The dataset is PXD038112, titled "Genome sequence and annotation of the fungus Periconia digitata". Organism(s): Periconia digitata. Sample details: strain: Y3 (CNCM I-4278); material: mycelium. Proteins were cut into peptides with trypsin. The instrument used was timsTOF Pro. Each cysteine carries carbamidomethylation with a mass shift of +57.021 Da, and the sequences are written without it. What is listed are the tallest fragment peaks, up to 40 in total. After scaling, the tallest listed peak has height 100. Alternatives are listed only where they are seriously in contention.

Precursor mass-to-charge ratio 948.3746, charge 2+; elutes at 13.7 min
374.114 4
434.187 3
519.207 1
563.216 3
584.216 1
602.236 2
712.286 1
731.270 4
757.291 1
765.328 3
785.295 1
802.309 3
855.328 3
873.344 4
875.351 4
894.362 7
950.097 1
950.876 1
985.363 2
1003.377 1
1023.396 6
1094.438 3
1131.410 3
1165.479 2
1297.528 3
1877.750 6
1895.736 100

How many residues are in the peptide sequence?
17 residues.

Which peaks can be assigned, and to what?
m/z 434.187: y_4
m/z 765.328: y_7
m/z 894.362: y_8
m/z 1023.396: y_9
m/z 1094.438: y_10
m/z 1165.479: y_11
m/z 712.286: y_13^2+
m/z 602.236: b_5
m/z 731.270: b_6
m/z 802.309: b_7
m/z 873.344: b_8
m/z 1131.410: b_10
m/z 875.351: y_16-NH3^2+
m/z 584.216: b_5-H2O
m/z 855.328: b_8-H2O
m/z 1895.736: parent

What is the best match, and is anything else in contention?
EVEDEEAAEETTEGDDK
Confidence: 0.99

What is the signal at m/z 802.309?
m/z 802.309 represents b_7, namely the first 7 residues (EVEDEEA), charge 1+.

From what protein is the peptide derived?
Histidine kinase/HSP90-like ATPase domain-containing protein (PDIGIT_LOCUS8746, A0A9W4XS87), residues 216 to 232.